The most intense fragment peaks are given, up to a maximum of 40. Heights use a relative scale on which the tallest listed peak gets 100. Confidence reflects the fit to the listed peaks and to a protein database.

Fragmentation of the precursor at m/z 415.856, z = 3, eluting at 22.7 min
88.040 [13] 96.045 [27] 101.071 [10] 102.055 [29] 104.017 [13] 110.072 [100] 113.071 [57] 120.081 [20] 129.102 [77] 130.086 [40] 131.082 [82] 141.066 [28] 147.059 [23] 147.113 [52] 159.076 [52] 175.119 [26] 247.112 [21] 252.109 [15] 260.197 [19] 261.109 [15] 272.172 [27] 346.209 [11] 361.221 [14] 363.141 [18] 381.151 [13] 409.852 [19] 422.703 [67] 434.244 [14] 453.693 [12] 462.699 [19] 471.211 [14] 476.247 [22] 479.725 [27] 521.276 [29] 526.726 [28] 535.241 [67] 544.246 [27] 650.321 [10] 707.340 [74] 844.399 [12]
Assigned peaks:
| m/z | ion |
|---|---|
| 110.07 | Imm-H |
| 131.08 | a2 |
| 129.10 | y1-H2O |
| 707.34 | y6 |
| 535.24 | y9-H2O++ |
| 422.70 | y7++ |
| 147.11 | y1 |
| 159.08 | b2 |
| 130.09 | y1-NH3 |
| 102.06 | Imm-E |
| 521.28 | y4 |
| 141.07 | b2-H2O |
| 479.73 | y8++ |
| 544.25 | y9++ |
| 260.20 | y2 |
| 409.85 | precursor-H2O+++ |
| 363.14 | ENH-H2O internal |
| 252.11 | NH internal |
| 261.11 | b5-H2O++ |
| 471.21 | y8-NH3++ |
| 434.24 | y3 |
| 381.15 | ENH internal |
| 844.40 | y7 |
| 650.32 | y5 |
Putative peptide: GTENHGESC(pam)LK, fairly high, 90%
Modified residues: propionamide on C9
Elemental formula: C49H80N16O20S
Theoretical neutral mass: 1244.5456 Da
Backbone bonds with an ion: 9 of 10
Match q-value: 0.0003
Protein match: Leucine-rich repeat flightless-interacting protein 1 (Lrrfip1, Q3UZ39)
Location: 436-446
Residues whose order the peaks leave open: G1-T2

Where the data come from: The specimen is from Mus musculus. Sample details: strain: Pkd1 flox/flox; Pax8rtTA; TetOCre; material: primary kidney cell culture; extract: anti-Anks3 immunoprecipitate, 75 kDa gel band. Enzyme: trypsin. The peptides were measured on Q Exactive Plus.